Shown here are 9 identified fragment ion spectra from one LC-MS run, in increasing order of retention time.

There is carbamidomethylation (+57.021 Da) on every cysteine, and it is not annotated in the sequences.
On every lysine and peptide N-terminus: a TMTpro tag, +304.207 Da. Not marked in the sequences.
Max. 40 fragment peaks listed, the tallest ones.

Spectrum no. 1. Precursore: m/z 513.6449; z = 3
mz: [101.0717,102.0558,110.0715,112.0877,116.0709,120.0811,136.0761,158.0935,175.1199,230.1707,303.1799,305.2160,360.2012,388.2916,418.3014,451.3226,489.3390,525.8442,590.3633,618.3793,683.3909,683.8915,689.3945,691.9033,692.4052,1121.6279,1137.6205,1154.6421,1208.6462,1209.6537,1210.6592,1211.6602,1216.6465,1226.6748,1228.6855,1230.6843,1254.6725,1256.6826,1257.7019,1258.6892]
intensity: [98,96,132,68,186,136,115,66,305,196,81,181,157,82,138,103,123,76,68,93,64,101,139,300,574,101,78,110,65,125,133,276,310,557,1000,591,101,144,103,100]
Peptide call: LAEKENAR (99%)
Modifications: only the fixed ones | Mass error: +3.6 ppm | Precursor neutral mass: 1537.913 Da
Peak identities: {"102.06": "Imm-E", "112.09": "Imm-R-NH3", "158.09": "y1-NH3", "175.12": "y1", "305.22": "whole tag", "360.20": "y3", "418.30": "b1", "489.34": "b2", "525.84": "b4(2+)", "590.36": "b5(2+)", "618.38": "b3", "1121.63": "y7"}

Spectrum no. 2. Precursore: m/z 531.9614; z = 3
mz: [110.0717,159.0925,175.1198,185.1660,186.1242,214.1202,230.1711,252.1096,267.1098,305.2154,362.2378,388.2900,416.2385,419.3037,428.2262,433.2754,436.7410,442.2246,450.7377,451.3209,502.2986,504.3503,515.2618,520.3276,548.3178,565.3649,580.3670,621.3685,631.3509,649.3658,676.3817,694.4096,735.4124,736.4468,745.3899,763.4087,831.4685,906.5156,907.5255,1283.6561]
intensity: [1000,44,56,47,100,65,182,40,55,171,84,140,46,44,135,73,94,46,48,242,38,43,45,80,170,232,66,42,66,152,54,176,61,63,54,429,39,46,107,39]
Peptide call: GWTNHENK (99%)
Modifications: only the fixed ones | Mass error: +4.2 ppm | Precursor neutral mass: 1592.862 Da
Peak identities: {"110.07": "Imm-H", "159.09": "Imm-W", "252.11": "internal NH", "267.11": "internal HE", "305.22": "whole tag", "362.24": "b1", "416.24": "y4(2+)", "442.22": "b5-NH3(2+)", "450.74": "b5(2+)", "451.32": "y1", "515.26": "b6(2+)", "520.33": "a2", "548.32": "b2", "565.36": "y2", "621.37": "a3", "631.35": "b3-H2O", "649.37": "b3", "694.41": "y3", "735.41": "a4", "763.41": "b4", "831.47": "y4"}

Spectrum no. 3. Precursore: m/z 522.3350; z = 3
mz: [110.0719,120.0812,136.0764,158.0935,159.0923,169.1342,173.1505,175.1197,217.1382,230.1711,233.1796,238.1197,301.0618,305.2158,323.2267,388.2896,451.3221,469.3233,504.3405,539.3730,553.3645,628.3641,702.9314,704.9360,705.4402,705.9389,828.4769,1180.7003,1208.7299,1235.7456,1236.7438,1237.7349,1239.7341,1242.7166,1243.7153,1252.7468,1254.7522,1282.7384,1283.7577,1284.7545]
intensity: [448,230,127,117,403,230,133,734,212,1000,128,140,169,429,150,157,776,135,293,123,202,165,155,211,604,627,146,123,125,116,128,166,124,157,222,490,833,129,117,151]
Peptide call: KVTPAWVR (99%)
Modifications: only the fixed ones | Mass error: +5.5 ppm | Precursor neutral mass: 1563.983 Da
Peak identities: {"158.09": "y1-NH3", "159.09": "Imm-W", "175.12": "y1", "305.22": "whole tag", "469.32": "b3(2+)", "553.36": "b5(2+)", "628.36": "y5", "828.48": "y7"}

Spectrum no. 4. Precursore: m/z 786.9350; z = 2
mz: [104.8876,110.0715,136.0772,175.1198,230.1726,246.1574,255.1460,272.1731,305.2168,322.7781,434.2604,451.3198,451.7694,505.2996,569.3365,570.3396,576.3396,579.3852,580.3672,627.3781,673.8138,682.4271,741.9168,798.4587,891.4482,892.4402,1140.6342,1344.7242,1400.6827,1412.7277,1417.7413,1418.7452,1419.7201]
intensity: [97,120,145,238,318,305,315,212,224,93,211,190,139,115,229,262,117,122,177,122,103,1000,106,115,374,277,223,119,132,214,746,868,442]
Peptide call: EAAAEDIPSLPR (99%)
Modifications: only the fixed ones | Mass error: +4.7 ppm | Precursor neutral mass: 1571.855 Da
Peak identities: {"175.12": "y1", "255.15": "y2-NH3", "272.17": "y2", "305.22": "whole tag", "434.26": "b1", "505.30": "b2", "569.34": "y5", "576.34": "b3", "682.43": "y6", "891.45": "b6"}

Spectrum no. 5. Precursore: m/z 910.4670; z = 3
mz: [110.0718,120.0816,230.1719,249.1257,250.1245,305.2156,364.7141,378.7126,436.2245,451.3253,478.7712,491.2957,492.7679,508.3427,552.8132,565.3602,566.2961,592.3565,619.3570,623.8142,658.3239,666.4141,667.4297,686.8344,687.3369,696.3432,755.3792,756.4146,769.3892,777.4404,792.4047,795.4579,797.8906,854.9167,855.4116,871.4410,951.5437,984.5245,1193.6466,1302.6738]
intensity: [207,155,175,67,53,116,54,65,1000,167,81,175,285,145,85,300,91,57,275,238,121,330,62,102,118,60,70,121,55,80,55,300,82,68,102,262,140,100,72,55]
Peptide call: STAFLCEPRNGHALLAFMFSR (90%)
Modifications: only the fixed ones | Mass error: -4.1 ppm | Precursor neutral mass: 2728.379 Da
Peak identities: {"110.07": "Imm-H", "120.08": "Imm-F", "305.22": "whole tag", "436.22": "y7(2+)", "492.77": "y8(2+)", "687.34": "y5", "769.39": "b11(2+)", "871.44": "y7", "984.52": "b6"}

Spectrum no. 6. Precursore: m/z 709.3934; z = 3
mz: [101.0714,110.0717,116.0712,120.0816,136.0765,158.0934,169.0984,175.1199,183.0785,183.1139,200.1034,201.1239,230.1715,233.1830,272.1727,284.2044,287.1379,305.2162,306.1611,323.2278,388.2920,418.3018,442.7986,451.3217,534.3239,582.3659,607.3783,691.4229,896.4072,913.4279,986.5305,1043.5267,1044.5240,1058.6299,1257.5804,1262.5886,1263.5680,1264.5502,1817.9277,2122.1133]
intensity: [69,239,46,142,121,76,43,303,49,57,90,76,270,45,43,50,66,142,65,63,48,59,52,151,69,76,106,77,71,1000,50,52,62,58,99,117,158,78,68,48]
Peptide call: KFITDPAYFMER (90%)
Modifications: only the fixed ones | Mass error: +2.7 ppm | Precursor neutral mass: 2125.158 Da
Peak identities: {"120.08": "Imm-F", "136.08": "Imm-Y", "158.09": "y1-NH3", "169.10": "internal PA", "175.12": "y1", "287.14": "y2-NH3", "305.22": "whole tag", "442.80": "b2(2+)", "607.38": "b5(2+)", "691.42": "b7(2+)", "896.41": "y7-NH3", "913.43": "y7"}

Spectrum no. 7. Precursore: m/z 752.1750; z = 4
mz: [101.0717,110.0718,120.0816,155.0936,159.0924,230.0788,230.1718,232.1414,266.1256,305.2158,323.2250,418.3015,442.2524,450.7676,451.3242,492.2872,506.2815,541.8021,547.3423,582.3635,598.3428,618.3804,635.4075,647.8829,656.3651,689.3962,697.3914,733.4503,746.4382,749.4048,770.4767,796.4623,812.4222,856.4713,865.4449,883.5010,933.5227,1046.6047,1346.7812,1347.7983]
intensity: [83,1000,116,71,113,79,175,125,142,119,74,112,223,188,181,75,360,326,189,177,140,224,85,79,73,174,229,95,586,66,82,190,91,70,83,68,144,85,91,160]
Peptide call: LEAQHQALVTLWHQLHVDMK (99%)
Modifications: only the fixed ones | Mass error: +4.7 ppm | Precursor neutral mass: 3004.671 Da
Peak identities: {"101.07": "Imm-Q", "110.07": "Imm-H", "159.09": "Imm-W", "266.13": "internal QH", "305.22": "whole tag", "418.30": "b1", "442.25": "b5(2+)", "451.32": "y1", "506.28": "b6(2+)", "541.80": "b7(2+)", "547.34": "b2", "582.36": "y2", "598.34": "b8(2+)", "618.38": "b3", "647.88": "b9(2+)", "656.37": "y8(2+)", "689.40": "b10-H2O(2+)", "697.39": "y3", "746.44": "b4", "749.40": "y9(2+)", "796.46": "y4", "856.47": "y11(2+)", "883.50": "b5", "933.52": "y5", "1046.60": "y6"}

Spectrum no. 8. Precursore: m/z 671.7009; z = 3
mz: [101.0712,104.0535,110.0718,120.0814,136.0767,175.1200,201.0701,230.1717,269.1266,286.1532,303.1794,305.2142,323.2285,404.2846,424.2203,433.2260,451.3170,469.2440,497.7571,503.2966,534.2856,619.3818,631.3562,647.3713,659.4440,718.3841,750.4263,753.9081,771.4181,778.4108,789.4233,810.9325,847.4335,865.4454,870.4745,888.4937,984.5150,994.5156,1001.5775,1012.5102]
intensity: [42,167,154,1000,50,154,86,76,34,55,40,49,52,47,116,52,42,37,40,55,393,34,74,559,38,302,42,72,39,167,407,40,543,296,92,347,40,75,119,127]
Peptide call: GGDLMSFLVASQTVQR (99%)
Modifications: only the fixed ones | Mass error: +6.1 ppm | Precursor neutral mass: 2012.081 Da
Peak identities: {"101.07": "Imm-Q", "104.05": "Imm-M", "120.08": "Imm-F", "175.12": "y1", "286.15": "y2-NH3", "303.18": "y2", "305.21": "whole tag", "503.30": "y4", "534.29": "b3", "631.36": "y5", "647.37": "b4", "718.38": "y6", "771.42": "y7-H2O", "778.41": "b5", "789.42": "y7", "847.43": "b6-H2O", "865.45": "b6", "870.47": "y8-H2O", "888.49": "y8", "984.52": "a7", "1001.58": "y9", "1012.51": "b7"}

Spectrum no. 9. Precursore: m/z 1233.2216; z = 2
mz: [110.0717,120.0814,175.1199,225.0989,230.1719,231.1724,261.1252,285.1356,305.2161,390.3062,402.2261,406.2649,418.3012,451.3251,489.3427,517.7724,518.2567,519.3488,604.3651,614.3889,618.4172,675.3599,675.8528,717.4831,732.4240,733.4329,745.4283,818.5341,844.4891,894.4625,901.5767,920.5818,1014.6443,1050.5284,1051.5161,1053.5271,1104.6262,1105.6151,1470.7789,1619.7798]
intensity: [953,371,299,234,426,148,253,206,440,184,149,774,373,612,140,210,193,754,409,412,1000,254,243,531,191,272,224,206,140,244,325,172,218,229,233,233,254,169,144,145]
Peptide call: TIVVTTILESPYVMYK (99%)
Modifications: only the fixed ones | Mass error: +5.6 ppm | Precursor neutral mass: 2464.429 Da
Peak identities: {"261.13": "internal PY", "305.22": "whole tag", "406.26": "b1", "451.33": "y1", "519.35": "b2", "614.39": "y2", "618.42": "b3", "717.48": "b4", "745.43": "y3", "818.53": "b5", "844.49": "y4", "901.58": "b6-H2O", "1014.64": "b7-H2O", "1104.63": "y6"}

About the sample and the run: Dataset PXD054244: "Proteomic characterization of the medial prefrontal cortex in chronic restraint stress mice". This sample is of Mus musculus origin. Protein cleavage by trypsin. Spectra from Orbitrap Fusion Lumos.